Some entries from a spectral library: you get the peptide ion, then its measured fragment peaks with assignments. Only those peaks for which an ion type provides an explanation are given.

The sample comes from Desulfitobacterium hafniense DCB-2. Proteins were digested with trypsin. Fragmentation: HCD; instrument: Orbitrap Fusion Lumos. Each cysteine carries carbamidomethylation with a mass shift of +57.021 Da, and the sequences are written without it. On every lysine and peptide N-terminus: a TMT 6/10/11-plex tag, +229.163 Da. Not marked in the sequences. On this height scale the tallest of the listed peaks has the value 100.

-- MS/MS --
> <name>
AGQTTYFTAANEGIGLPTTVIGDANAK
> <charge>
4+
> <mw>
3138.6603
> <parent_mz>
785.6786
804.449; I=100 = y6
851.454; I=93 = b6
688.389; I=84 = b5
917.534; I=52 = y7
376.279; I=51 = y1
136.077; I=47 = imm. Y
632.399; I=45 = y4
561.361; I=44 = y3
998.524; I=42 = b7
447.317; I=42 = y2
670.379; I=41 = b5-H2O
120.082; I=35 = imm. F
282.147; I=35 = int EGI-H2O
230.172; I=29 = cleaved tag
747.427; I=26 = y5
1099.572; I=25 = b8
587.341; I=22 = b4
486.292; I=20 = b3
1241.647; I=20 = b10
1170.610; I=19 = b9
244.095; I=19 = int NE
823.459; I=19 = a6
1315.753; I=18 = y11
399.228; I=14 = int PTTV
1081.561; I=14 = b8-H2O
833.443; I=13 = b6-H2O
171.114; I=13 = int GI
300.158; I=12 = int EGI
Assignment confidence: 0.99